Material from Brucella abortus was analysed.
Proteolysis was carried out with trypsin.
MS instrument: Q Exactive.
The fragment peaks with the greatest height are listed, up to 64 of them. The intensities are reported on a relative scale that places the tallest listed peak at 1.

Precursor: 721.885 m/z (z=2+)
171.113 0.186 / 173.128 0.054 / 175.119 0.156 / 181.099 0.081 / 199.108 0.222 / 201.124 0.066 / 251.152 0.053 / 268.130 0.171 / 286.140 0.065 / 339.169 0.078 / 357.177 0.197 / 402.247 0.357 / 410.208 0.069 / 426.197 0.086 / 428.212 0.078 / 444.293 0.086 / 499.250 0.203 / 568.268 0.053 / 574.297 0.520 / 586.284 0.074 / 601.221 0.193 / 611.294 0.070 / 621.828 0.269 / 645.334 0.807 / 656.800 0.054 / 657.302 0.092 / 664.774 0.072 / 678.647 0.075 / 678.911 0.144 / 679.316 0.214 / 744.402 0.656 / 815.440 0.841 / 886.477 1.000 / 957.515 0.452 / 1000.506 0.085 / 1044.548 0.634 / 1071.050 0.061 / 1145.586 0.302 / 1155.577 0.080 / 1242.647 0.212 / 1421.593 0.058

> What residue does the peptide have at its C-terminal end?
R = arginine.

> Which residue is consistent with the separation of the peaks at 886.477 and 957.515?
A residue mass of 71.037, that of alanine (A), matches the observed gap of 71.038.

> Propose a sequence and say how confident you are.
ISPTSAAAVAGDLGGR [99%]

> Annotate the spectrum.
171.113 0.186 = int(AV) / 173.128 0.054 = a2 / 175.119 0.156 = y1 / 181.099 0.081 = int(PT-H2O) / 199.108 0.222 = int(PT) / 201.124 0.066 = b2 / 251.152 0.053 = n/a / 268.130 0.171 = int(SPT-H2O) / 286.140 0.065 = int(SPT) / 339.169 0.078 = n/a / 357.177 0.197 = int(PTSA) / 402.247 0.357 = y4 / 410.208 0.069 = n/a / 426.197 0.086 = n/a / 428.212 0.078 = int(PTSAA) / 444.293 0.086 = n/a / 499.250 0.203 = int(PTSAAA) / 568.268 0.053 = n/a / 574.297 0.520 = y6 / 586.284 0.074 = n/a / 601.221 0.193 = n/a / 611.294 0.070 = n/a / 621.828 0.269 = y14^2+ / 645.334 0.807 = y7 / 656.800 0.054 = n/a / 657.302 0.092 = n/a / 664.774 0.072 = n/a / 678.647 0.075 = n/a / 678.911 0.144 = n/a / 679.316 0.214 = n/a / 744.402 0.656 = y8 / 815.440 0.841 = y9 / 886.477 1.000 = y10 / 957.515 0.452 = y11 / 1000.506 0.085 = n/a / 1044.548 0.634 = y12 / 1071.050 0.061 = n/a / 1145.586 0.302 = y13 / 1155.577 0.080 = n/a / 1242.647 0.212 = y14 / 1421.593 0.058 = n/a

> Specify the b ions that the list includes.
b2.

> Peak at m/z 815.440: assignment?
m/z 815.440 is labelled y9, which refers to the last 9 residues (AVAGDLGGR), charge 1+.